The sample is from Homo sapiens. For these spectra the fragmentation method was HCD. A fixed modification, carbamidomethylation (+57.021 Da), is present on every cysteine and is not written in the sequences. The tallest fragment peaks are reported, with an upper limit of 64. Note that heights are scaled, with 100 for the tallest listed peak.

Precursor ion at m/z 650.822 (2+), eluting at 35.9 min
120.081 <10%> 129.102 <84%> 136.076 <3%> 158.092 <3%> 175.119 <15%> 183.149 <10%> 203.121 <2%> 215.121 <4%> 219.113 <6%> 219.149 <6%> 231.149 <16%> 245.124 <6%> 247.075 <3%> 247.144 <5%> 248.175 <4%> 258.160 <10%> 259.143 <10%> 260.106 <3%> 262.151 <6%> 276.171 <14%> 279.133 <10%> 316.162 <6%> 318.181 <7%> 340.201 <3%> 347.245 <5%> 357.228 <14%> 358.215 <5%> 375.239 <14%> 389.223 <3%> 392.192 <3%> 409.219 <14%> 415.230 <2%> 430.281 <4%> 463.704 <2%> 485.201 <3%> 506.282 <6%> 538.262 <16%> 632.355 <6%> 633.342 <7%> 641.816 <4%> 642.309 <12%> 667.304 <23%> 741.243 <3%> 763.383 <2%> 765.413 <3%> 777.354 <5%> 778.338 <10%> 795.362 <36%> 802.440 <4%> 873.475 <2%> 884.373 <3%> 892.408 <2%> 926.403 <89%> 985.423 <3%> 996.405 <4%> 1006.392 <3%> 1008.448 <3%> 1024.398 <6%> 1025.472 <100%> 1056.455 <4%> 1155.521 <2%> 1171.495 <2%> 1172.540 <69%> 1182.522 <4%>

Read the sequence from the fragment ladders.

Neutral mass 1299.629 Da (precursor m/z 650.822, 2+).

y series | from C-terminus | start H2O + H+ (19.018):
y1 175.119: +156.101 = R
y2 262.151: +87.032 = S
y3 409.219: +147.068 = F
y4 538.262: +129.043 = E
y5 667.304: +129.042 = E
y6 795.362: +128.058 = Q
y7 926.403: +131.041 = M
y8 1025.472: +99.069 = V
y9 1172.540: +147.068 = F
The gap from the last y ion to the whole peptide (MH+) is 128.10, which corresponds to K

b series, N-terminal end first, starting from the mass of a proton (1.007):
b2 276.171: +275.164 = maybe F + K; order not shown
b3 375.239: +99.068 = V
b4 506.282: +131.043 = M
b6 763.383: +257.101 = maybe A + W, or C(+57.02) + P, or E + Q; order not shown

The peptide in the match is KFVMQEEFSR, at 1299.628 Da by calculation.

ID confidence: 0.99
Labelled peaks: {"120.08": "immonium F", "158.09": "y(1)-NH3", "175.12": "y(1)", "219.15": "internal-FV-CO", "245.12": "y(2)-NH3", "247.14": "internal-FV", "248.18": "a(2)", "258.16": "b(2)-H2O", "259.14": "b(2)-NH3", "260.11": "internal-MQ", "262.15": "y(2)", "276.17": "b(2)", "347.25": "a(3)", "357.23": "b(3)-H2O", "358.22": "b(3)-NH3", "375.24": "b(3)", "392.19": "y(3)-NH3", "409.22": "y(3)", "463.70": "y(7)²⁺", "506.28": "b(4)", "538.26": "y(4)", "641.82": "parent-H2O²⁺", "642.31": "parent-NH3²⁺", "667.30": "y(5)", "763.38": "b(6)", "777.35": "y(6)-H2O", "778.34": "y(6)-NH3", "795.36": "y(6)", "926.40": "y(7)", "1008.45": "y(8)-NH3", "1025.47": "y(8)", "1155.52": "y(9)-NH3", "1172.54": "y(9)"}